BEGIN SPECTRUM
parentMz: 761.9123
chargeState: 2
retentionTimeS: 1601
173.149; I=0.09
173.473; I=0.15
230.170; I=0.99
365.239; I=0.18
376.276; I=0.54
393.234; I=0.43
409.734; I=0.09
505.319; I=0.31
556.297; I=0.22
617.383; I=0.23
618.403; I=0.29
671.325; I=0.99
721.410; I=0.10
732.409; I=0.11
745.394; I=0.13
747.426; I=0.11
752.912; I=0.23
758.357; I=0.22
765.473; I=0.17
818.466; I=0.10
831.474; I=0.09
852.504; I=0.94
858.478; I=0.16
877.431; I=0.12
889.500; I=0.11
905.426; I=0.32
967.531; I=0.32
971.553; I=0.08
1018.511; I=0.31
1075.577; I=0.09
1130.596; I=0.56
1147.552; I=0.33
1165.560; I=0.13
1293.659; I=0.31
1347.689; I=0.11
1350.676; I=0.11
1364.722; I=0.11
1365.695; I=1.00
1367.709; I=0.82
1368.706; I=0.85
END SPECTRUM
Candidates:
  [+229.1629]-YYDSFLEK[+229.1629], probability 0.99
Mass error: -1.3 ppm; Matched intensity: 60%; Bonds covered: 7 of 7; From protein: non-specific serine/threonine protein kinase (CHLRE_05g232750v5, Q6UPR2); Location: 71-78; Precursor neutral mass: 1521.810 Da
What each peak is: 230.170 intact tag, 365.239 a1, 376.276 y1, 393.234 b1, 505.319 y2, 556.297 b2, 618.403 y3, 671.325 b3, 752.912 p-H2O(2+), 758.357 b4, 765.473 y4, 852.504 y5, 877.431 a5, 905.426 b5, 967.531 y6, 1018.511 b6, 1130.596 y7, 1147.552 b7

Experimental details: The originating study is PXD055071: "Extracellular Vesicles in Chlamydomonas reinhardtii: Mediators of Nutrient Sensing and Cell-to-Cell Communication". The biological source of the sample is Chlamydomonas reinhardtii. Experimental condition: material: extracellular vesicles from culture medium. Enzyme used for proteolysis: trypsin. Acquisition: HCD on Orbitrap Fusion.